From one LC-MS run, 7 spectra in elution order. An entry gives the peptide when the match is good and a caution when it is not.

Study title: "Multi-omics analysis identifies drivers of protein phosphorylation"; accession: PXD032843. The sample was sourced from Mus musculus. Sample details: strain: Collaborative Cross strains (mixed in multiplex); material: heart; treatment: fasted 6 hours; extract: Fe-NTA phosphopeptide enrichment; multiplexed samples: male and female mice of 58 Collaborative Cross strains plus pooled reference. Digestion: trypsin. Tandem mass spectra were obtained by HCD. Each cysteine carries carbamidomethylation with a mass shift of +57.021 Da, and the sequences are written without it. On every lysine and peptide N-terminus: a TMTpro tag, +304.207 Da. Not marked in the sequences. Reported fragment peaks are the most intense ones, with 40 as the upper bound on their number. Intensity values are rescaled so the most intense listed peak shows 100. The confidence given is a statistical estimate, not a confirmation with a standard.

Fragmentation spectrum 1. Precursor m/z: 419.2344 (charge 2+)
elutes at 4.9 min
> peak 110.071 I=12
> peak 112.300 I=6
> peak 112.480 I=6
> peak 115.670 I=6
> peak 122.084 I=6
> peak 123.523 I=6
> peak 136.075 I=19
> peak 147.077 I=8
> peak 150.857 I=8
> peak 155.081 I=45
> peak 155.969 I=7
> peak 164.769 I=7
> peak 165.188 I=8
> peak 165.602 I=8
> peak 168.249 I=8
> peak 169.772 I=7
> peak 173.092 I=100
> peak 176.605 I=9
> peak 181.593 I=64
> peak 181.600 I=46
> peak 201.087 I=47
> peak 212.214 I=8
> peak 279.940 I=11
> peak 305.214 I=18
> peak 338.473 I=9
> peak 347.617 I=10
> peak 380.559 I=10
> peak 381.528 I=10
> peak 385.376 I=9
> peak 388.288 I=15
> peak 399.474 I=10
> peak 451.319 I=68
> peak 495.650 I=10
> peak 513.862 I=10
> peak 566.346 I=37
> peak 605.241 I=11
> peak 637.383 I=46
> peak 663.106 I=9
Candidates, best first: unidentified
Neutral mass: 836.454 Da

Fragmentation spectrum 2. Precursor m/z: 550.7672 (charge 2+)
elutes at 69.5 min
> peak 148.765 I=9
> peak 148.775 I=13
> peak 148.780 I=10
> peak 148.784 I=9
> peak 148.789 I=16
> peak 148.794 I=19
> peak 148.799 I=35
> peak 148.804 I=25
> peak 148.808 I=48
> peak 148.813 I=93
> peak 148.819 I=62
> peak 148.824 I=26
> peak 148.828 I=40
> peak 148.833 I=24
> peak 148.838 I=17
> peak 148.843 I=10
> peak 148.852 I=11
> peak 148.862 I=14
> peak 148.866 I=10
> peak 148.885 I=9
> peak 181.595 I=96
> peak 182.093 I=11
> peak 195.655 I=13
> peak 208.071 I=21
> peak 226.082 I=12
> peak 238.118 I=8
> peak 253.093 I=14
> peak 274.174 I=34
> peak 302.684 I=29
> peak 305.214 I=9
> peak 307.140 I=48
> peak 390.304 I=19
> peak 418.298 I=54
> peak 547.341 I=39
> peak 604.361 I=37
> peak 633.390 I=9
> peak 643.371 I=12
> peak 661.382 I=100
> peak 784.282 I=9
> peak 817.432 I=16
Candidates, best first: unknown
Neutral mass: 1099.520 Da

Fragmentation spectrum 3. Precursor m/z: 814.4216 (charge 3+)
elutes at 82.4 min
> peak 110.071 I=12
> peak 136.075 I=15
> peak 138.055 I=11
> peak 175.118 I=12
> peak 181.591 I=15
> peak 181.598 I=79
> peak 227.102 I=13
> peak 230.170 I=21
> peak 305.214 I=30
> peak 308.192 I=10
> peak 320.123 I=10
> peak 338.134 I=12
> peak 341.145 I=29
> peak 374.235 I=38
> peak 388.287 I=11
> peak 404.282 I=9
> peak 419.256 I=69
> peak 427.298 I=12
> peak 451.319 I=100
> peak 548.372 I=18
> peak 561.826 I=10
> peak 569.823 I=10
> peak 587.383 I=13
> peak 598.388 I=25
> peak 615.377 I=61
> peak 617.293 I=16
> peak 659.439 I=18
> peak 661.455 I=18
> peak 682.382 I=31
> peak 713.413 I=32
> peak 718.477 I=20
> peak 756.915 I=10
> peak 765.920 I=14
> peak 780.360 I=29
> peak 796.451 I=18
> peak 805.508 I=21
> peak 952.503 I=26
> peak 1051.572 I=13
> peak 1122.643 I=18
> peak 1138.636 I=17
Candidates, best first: no peptide assigned
Neutral mass: 2440.243 Da

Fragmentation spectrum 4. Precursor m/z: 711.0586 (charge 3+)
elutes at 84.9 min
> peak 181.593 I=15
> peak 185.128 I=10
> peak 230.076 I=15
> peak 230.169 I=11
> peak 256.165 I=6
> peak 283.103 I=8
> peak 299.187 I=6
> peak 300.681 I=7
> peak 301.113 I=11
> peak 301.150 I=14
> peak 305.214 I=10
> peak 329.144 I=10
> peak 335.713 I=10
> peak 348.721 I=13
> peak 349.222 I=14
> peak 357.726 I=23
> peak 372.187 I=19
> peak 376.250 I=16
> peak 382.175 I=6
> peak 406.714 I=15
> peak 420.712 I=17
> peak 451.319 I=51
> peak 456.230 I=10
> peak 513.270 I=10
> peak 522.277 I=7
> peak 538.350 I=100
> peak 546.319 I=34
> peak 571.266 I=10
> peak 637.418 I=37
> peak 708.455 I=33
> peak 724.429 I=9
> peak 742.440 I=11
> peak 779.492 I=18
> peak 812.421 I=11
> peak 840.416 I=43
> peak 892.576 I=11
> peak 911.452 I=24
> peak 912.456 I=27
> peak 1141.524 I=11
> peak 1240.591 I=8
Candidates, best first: {"ATS(ph)PVANGGVLAAVSK at M+1": "strong, 90%"}
Explained intensity: 61%; Neutral mass: 2130.154 Da (M+1 peak); Order not shown by the fragments: T2-V5, N7-V10
Assignments: y1 at 451.319; y2 at 538.350; y3 at 637.418; y4 at 708.455; y5 at 779.492; y6 at 892.576; b1 at 376.250; b5 at 840.416; b6 at 911.452; b3-H3PO4 at 546.319; b5-H3PO4 at 742.440; a5 at 812.421; internal LA at 185.128; internal LAA at 256.165; tag ion at 305.214; b6 13C at 912.456

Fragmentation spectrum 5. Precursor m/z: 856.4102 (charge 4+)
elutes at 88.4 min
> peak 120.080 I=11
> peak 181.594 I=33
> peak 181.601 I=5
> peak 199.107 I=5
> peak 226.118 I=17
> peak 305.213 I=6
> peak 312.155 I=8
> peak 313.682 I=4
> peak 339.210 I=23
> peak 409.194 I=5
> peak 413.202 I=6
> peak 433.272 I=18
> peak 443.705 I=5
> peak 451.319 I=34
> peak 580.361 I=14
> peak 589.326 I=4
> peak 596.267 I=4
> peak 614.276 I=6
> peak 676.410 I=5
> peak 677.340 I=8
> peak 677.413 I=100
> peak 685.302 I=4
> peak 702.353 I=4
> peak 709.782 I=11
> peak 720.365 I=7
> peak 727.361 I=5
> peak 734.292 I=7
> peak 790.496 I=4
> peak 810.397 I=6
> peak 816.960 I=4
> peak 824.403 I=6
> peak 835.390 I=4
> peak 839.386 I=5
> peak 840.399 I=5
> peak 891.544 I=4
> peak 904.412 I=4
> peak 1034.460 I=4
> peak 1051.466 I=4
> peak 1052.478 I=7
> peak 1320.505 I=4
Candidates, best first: no reliable match
Neutral mass: 3421.612 Da

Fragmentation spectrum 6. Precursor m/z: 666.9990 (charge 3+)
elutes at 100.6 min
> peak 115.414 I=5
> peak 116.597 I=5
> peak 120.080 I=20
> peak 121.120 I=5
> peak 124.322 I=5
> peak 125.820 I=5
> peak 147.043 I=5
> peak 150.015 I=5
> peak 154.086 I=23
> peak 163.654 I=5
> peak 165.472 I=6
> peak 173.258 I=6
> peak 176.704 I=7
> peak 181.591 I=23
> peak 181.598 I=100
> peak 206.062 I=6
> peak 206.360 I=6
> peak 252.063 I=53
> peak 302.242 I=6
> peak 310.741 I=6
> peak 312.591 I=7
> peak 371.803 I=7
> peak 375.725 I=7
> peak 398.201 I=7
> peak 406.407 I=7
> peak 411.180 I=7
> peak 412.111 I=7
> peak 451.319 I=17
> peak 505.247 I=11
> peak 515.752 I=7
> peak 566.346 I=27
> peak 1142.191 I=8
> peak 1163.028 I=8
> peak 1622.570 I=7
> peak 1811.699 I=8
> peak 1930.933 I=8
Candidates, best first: not identified
Neutral mass: 1997.975 Da

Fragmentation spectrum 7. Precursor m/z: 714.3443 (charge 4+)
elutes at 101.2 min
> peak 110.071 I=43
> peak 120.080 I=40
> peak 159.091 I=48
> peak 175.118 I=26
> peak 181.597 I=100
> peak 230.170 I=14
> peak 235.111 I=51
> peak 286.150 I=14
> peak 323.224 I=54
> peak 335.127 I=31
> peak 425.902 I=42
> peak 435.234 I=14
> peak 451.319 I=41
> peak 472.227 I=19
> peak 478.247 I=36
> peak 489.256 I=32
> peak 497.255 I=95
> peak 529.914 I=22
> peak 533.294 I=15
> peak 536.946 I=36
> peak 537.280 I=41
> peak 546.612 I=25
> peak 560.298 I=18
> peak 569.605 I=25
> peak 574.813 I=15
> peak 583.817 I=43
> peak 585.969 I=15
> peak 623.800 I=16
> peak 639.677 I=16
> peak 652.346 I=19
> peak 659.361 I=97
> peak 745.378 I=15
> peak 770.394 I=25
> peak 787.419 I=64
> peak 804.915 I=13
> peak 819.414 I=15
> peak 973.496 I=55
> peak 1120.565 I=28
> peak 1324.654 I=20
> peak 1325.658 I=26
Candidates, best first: unknown
Neutral mass: 2853.348 Da